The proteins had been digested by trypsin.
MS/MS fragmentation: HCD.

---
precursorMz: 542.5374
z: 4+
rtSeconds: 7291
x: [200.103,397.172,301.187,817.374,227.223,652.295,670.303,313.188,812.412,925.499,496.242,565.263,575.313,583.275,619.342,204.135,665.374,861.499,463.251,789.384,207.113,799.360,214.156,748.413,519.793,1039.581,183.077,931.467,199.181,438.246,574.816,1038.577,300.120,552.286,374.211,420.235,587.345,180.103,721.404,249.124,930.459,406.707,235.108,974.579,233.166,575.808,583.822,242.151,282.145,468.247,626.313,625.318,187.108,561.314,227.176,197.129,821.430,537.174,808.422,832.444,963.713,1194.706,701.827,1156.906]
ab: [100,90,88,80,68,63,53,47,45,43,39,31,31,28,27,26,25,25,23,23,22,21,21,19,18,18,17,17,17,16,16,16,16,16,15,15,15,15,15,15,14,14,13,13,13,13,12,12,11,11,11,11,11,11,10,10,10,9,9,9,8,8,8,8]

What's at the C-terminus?
Lysine [K].

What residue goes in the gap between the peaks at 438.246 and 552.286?
Delta = 114.040; match: asparagine (N) (residue mass 114.043).

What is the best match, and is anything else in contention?
* PPSDVSSFIAQIIM[Oxidation]LNHPGK | secure

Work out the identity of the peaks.
ion	m/z
y2	204.135
y3	301.187
y4	438.246
y5	552.286
y6	665.374
y7	812.412
y7^2+	406.707
y8	925.499
y8^2+	463.251
y9	1038.577
y9^2+	519.793
y10^2+	583.822
y11^2+	619.342
b3	282.145
b4	397.172
b5	496.242
b6	583.275
b7	670.303
b8	817.374
b9	930.459
y2-NH3	187.108
y4-H2O	420.235
y7-CH4SO	748.413
y8-CH4SO	861.499
y9-CH4SO	974.579
y10-NH3^2+	575.313
y11-CH4SO^2+	587.345
b6-H2O	565.263
b7-H2O	652.295
b8-H2O	799.360
a5	468.247
a8	789.384
int. II-CO	199.181
int. AQ	200.103
int. SF-CO	207.113
int. QI-CO	214.156
int. II	227.176
int. SF	235.108
int. QI	242.151
int. PSD	300.120
int. IAQ	313.188
int. IIM[Oxidation]	374.211
b9 iso1	931.467
y9 iso1	1039.581

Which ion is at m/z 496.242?
The ion b5 accounts for m/z 496.242: the first 5 residues (PPSDV), charge 1+.

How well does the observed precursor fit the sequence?
Referenced to the computed m/z of 542.5359, the error is +2.8 ppm.

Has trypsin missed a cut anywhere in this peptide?
No missed sites.

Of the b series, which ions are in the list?
b3, b4, b5, b6, b7, b8 and b9.